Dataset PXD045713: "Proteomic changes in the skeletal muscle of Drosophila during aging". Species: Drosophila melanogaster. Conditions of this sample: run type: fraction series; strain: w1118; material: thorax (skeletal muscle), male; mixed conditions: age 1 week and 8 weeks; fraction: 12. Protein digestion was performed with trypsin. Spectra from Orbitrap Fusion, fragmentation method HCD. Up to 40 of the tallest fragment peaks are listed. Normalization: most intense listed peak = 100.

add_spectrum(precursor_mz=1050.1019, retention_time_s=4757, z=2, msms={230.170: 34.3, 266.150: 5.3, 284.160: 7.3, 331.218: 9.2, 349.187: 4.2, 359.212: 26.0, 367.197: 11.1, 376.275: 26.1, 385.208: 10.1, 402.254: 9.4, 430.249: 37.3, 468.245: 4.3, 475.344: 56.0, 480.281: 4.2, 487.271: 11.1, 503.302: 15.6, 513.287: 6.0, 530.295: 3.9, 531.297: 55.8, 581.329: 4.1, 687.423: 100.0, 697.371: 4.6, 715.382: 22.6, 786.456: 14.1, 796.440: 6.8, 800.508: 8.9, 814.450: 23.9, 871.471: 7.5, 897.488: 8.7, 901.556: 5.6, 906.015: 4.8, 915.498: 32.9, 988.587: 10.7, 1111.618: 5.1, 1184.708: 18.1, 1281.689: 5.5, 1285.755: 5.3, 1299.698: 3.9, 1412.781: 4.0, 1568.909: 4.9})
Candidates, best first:
* [TMT6plex]-EATPSVTPVSTIPDVK[TMT6plex] [very high, 99%]
Share of listed intensity explained: 92%; Backbone bonds with an ion: 12 of 15; Protein: Ankyrin 2, isoform U (Ank2, M9MRX4); Taxon: Drosophila melanogaster
Peak identities: cleaved tag at 230.170, PSV-H2O internal at 266.150, PSV internal at 284.160, a1+ at 331.218, b1+ at 359.212, y1+ at 376.275, TPSV internal at 385.208, a2+ at 402.254, b2+ at 430.249, y2+ at 475.344, a3+ at 503.302, b3-H2O+ at 513.287, b3+ at 531.297, PSVTPV internal at 581.329, y4+ at 687.423, b5-H2O+ at 697.371, b5+ at 715.382, a6+ at 786.456, b6-H2O+ at 796.440, y5+ at 800.508, b6+ at 814.450, b7-H2O+ at 897.488, y6+ at 901.556, b7+ at 915.498, y7+ at 988.587, b9+ at 1111.618, y9+ at 1184.708, b11-H2O+ at 1281.689, y10+ at 1285.755, b11+ at 1299.698, b12+ at 1412.781, y13+ at 1568.909